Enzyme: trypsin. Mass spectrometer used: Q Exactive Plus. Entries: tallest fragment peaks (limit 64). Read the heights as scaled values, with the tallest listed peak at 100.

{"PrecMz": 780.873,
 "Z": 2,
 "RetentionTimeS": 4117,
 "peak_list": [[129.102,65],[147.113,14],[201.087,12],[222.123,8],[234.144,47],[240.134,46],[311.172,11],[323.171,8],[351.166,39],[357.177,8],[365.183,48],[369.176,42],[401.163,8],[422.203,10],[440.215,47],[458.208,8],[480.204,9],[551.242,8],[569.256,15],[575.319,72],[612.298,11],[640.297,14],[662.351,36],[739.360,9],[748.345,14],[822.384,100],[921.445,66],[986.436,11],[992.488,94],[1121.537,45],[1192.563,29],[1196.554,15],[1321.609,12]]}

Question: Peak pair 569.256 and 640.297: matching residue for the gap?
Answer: The gap amounts to 71.041; the matching residue is alanine (A) at residue mass 71.037.

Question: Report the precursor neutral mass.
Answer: Multiplying (m/z − 1.00728) by 2 gives a neutral mass of 1559.731 Da.

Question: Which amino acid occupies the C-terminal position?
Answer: Lysine [K].

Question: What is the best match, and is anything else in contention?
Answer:
  [-17.0265]-QKEAEAVC[+57.0215]SPIMSK, 0.99

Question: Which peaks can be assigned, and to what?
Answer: 822.384 [y7]; 992.488 [y9]; 575.319 [y5]; 921.445 [y8]; 129.102 [y1-H2O]; 365.183 [y3]; 440.215 [b4]; 234.144 [y2]; 240.134 [b2]; 1121.537 [y10]; 369.176 [b3]; 351.166 [b3-H2O]; 662.351 [y6]; 1192.563 [y11]; 569.256 [b5]; 1196.554 [b11]; 147.113 [y1]; 640.297 [b6]; 1321.609 [y12]; 201.087 [int. EA]; 986.436 [b9]; 612.298 [a6]; 422.203 [b4-H2O]; 739.360 [b7]; 458.208 [int. C[+57.0215]SPI]; 222.123 [b2-H2O]; 401.163 [int. EAEA]; 551.242 [b5-H2O]

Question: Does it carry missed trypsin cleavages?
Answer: No cut occurred after K2, so the count is 1.

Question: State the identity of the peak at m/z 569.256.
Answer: m/z 569.256 is assigned as b5, that is, the first 5 residues (QKEAE), charge 1+.

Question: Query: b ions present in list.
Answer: b2, b3, b4, b5, b6, b7, b9 and b11.